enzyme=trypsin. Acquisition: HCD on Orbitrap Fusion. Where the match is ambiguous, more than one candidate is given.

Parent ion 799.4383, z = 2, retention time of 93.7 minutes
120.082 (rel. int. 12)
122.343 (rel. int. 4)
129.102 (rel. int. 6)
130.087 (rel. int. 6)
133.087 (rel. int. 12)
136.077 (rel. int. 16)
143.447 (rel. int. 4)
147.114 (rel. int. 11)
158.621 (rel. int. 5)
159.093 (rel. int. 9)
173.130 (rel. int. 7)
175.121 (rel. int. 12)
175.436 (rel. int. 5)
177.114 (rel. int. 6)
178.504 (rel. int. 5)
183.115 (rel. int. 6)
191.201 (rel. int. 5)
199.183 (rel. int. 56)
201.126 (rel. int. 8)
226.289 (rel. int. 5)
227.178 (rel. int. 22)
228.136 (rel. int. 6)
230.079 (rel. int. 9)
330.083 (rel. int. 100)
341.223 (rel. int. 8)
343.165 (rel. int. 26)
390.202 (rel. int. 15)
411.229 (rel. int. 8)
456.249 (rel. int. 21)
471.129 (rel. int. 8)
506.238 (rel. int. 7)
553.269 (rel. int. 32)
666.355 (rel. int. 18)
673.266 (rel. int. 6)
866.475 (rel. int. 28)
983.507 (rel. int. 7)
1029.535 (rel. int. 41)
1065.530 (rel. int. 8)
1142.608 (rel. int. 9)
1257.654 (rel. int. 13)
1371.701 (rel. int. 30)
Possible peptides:
- LINDLYSIIYNEK, probability 0.99
Modified residues: none
Elemental formula: C74H116N16O23
Mass error: +13.8 ppm
Share of listed intensity explained: 63%
Cleavages seen: 9 of 12
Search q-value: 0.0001
Neutral mass: 1596.862 Da
Labelled peaks: 147.114 is y1, 390.202 is y3, 553.269 is y4, 666.355 is y5, 866.475 is y7, 1029.535 is y8, 1142.608 is y9, 1257.654 is y10, 1371.701 is y11, 227.178 is b2, 341.223 is b3, 456.249 is b4, 129.102 is y1-H2O, 130.087 is y1-NH3, 199.183 is a2, 173.130 is internal SI-CO, 183.115 is internal SI-H2O, 201.126 is internal SI, 228.136 is internal IN, 230.079 is internal ND, 343.165 is internal IND, 136.077 is imm(Y)